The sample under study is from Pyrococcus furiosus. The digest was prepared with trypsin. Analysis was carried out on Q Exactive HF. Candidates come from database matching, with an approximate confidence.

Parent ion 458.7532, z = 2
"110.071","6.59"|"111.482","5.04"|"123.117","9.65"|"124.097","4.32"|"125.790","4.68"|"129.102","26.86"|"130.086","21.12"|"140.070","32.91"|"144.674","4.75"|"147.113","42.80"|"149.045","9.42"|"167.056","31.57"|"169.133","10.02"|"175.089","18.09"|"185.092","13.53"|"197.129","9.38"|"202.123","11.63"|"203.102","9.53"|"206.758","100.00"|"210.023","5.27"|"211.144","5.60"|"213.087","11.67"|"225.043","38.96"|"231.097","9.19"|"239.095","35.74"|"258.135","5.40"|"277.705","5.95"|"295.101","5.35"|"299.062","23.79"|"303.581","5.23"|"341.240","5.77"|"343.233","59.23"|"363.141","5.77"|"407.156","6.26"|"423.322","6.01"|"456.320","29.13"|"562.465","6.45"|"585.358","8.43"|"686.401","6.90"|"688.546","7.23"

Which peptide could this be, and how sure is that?
ETTELPVK
Estimated probability: 99%

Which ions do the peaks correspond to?
147.113: y1+, 343.233: y3+, 456.320: y4+, 585.358: y5+, 686.401: y6+, 231.097: b2+, 129.102: y1-H2O+, 130.086: y1-NH3+, 213.087: b2-H2O+, 203.102: a2+